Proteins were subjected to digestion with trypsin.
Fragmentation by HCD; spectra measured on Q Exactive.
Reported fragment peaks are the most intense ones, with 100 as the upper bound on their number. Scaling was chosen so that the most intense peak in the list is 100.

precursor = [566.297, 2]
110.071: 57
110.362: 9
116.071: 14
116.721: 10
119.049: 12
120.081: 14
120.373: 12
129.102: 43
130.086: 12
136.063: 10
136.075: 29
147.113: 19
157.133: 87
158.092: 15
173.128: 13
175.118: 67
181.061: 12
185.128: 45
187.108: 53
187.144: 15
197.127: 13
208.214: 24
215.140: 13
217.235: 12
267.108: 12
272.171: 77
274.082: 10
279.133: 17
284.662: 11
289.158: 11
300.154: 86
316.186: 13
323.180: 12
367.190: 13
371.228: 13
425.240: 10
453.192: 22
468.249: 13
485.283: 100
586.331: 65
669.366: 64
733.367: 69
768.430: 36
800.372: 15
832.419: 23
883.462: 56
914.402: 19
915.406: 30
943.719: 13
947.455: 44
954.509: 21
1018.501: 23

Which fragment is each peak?
485.28 y5 | 157.13 a2 | 300.15 b3 | 733.37 y7 | 175.12 y1 | 586.33 y6 | 669.37 y7-CH4SO | 883.46 y9-CH4SO | 185.13 b2 | 947.46 y9 | 768.43 y8-CH4SO | 1018.50 y10 | 832.42 y8 | 158.09 y1-NH3 | 468.25 y5-NH3 | 367.19 y7 2+ | 284.66 y6-H2O 2+

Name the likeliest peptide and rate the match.
IADVM(+15.99)TPGGVR
Conf.: very strong

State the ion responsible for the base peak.
You are looking at y5 at m/z 485.283, which corresponds to the last 5 residues (PGGVR), charge 1+.